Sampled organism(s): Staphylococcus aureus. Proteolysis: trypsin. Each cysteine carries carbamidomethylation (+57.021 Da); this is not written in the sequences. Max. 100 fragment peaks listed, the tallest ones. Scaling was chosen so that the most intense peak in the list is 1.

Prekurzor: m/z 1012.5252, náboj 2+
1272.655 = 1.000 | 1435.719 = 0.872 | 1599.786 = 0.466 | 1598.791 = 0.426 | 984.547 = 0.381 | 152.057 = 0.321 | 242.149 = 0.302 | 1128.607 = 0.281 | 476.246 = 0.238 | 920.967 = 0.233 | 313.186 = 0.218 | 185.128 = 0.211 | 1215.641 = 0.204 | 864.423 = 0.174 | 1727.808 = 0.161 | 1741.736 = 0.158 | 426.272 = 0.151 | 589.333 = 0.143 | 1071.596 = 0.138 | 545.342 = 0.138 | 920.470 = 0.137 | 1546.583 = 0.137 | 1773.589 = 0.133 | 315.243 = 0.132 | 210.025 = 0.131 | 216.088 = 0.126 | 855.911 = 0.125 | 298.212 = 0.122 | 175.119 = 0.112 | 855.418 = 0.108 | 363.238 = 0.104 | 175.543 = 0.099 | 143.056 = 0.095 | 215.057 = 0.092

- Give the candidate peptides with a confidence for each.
  1) IAIQYYGSGSPENVEKIR, 0.99

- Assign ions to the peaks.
  175.119 (y1 +R); 545.342 (y4 +EKI); 984.547 (y8); 1128.607 (y10 +GS); 1215.641 (y11 +S); 1272.655 (y12 +G); 1435.719 (y13 +Y); 1598.791 (y14 +Y); 920.470 (y16^2 +IQ); 185.128 (b2 +IA); 298.212 (b3 +I); 426.272 (b4 +Q); 589.333 (b5 +Y); 855.418 (y15-NH3^2); 242.149 (int(IQ)); 313.186 (int(AIQ)); 920.967 (y16^2 13C); 1599.786 (y14 13C)

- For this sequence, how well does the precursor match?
  Calculated m/z 1012.5260 implies an error of -0.8 ppm.

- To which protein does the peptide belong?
  Elastin-binding protein EbpS (ebpS, Q53630), residues 450 to 467; the same sequence is also encoded elsewhere (other genes: 5).

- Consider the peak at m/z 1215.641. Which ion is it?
  The ion at m/z 1215.641 is y11, corresponding to the last 11 residues (SGSPENVEKIR), charge 1+.